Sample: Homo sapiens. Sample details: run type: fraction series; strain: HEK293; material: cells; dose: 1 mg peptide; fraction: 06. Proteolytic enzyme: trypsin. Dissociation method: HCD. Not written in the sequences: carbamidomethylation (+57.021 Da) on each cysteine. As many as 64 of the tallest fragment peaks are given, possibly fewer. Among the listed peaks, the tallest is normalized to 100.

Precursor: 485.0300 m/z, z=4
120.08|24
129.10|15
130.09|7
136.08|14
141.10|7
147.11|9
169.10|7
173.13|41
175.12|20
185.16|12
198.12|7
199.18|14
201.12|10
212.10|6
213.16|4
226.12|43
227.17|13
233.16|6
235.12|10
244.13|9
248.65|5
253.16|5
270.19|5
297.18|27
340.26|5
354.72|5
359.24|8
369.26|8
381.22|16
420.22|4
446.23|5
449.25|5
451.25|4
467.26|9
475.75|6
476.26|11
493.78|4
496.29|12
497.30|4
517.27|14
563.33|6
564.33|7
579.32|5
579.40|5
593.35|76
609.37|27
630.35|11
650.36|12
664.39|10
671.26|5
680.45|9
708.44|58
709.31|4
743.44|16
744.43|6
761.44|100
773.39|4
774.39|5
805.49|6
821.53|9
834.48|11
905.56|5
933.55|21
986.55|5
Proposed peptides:
- (carb)-SIVIRPLEPQPAPHLAR | confident, 99%
Chemical formula: C87H145N27O23; Calculated monoisotopic mass: 1936.1007 Da; Error: -5.0 ppm; Share of listed intensity explained: 48%; Backbone bonds with an ion: 8 of 16; From protein: 116 kDa U5 small nuclear ribonucleoprotein component (EFTUD2, Q15029); Location: 915-931; Protein's organism: Homo sapiens; Observed mass: 1936.091 Da; Residues the ladder does not order: S1-I2, V3-E8, P9-Q10, L15-A16
Assigned peaks: {"y7": 761.44, "y5": 593.35, "b2-H2O": 226.12, "y5^2+": 297.18, "b8-H2O": 933.55, "y1": 175.12, "y7^2+": 381.22, "y4": 496.29, "internal IV-CO": 185.16, "y6": 664.39, "internal PH": 235.12, "b2": 244.13, "y3": 359.24, "internal VIR": 369.26, "internal PA": 169.10, "internal PA-CO": 141.10, "b7-NH3": 805.49, "internal IR": 270.19, "y9": 986.55, "y4^2+": 248.65, "y9^2+": 493.78, "internal IV": 213.16}